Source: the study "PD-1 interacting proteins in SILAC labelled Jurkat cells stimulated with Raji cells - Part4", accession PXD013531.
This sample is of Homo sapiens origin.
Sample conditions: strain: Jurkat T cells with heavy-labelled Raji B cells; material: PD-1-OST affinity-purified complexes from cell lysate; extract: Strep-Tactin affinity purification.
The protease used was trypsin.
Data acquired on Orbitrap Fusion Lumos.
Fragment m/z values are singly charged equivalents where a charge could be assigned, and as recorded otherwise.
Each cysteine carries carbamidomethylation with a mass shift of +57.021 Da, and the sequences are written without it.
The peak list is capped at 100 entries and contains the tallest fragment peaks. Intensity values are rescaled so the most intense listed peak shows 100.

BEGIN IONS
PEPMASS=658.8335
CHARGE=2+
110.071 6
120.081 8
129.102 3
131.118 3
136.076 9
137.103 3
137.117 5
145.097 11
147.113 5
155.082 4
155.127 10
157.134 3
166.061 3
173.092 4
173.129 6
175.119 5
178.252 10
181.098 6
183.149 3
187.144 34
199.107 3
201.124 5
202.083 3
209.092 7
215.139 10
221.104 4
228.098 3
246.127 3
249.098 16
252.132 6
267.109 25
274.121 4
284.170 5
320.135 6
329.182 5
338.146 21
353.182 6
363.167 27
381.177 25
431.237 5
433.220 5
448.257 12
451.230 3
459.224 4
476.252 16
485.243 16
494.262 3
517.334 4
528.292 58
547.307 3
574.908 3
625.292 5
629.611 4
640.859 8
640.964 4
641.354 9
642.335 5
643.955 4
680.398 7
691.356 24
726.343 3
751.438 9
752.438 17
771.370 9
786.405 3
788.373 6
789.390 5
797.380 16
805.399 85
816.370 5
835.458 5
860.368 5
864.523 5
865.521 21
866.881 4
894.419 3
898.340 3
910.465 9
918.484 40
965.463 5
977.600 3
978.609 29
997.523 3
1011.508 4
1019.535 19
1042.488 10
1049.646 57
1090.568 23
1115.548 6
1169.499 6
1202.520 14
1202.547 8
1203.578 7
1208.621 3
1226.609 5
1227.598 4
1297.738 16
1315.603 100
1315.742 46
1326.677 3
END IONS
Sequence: EPATINYPFEK(+8)
Probability correct: 0.99
Runners-up: n/a
Calculated monoisotopic mass: 1315.6540 Da
Bonds covered: 9 of 10
Taxon: Homo sapiens
Stretches of unproven order: E1-P2
Annotated peaks: 120.081 imm. F; 136.076 imm. Y; 137.117 y1-H2O; 155.127 y1; 199.107 a2; 209.092 b2-H2O; 284.170 y2; 329.182 internal TIN; 381.177 b4-H2O; 431.237 y3; 451.230 y7-NH3++; 494.262 b5-H2O; 528.292 y4; 691.356 y5; 771.370 b7-H2O; 788.373 y6-NH3; 805.399 y6; 918.484 y7; 1019.535 y8; 1090.568 y9